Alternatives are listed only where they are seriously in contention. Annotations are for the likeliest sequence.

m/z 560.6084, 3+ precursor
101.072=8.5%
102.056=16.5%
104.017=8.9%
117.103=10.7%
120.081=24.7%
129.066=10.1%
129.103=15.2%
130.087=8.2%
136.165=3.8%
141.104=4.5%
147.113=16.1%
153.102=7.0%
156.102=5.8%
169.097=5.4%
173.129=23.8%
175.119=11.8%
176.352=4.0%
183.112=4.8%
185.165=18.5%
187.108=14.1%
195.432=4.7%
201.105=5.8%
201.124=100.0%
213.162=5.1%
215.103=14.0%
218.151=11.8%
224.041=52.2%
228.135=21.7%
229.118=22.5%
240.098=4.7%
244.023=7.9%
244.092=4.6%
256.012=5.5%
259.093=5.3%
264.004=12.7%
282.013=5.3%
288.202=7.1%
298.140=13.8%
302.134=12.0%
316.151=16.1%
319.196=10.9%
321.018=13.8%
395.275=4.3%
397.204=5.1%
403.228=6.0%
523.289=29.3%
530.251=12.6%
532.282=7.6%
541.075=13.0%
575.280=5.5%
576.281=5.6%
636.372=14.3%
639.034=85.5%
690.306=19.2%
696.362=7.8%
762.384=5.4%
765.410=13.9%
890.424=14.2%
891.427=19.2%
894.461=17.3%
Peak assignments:
- y1 +K, 147.113
- y2 +A, 218.151
- y3 +T, 319.196
- y5 +GF, 523.289
- y6 +L, 636.372
- y7 +E, 765.410
- y8 +E, 894.461
- b2 +VD, 215.103
- b3 +S, 302.134
- b5 +LD, 530.251
- y1-H2O, 129.103
- y1-NH3, 130.087
- y2-NH3, 201.124
- b4-H2O, 397.204
- a2, 187.108
- internal-DSL-H2O, 298.140
- internal-DSL, 316.151
- imm. Q, 101.072
- imm. E, 102.056
- imm. F, 120.081
Potential peptides:
1. VDSLDQQEELGFTAK (prob. 0.99)
Chemical formula: C72H114N18O28; Bonds covered: 10 of 14; Measured neutral mass: 1678.803 Da; Residues the ladder does not order: V1-D2, L4-D5, G11-F12

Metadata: Sample organism: Bacillus subtilis subsp. subtilis str. 168. The sample: strain: 168. The peptides come from proteins digested with trypsin. Tandem mass spectra were obtained on Q Exactive.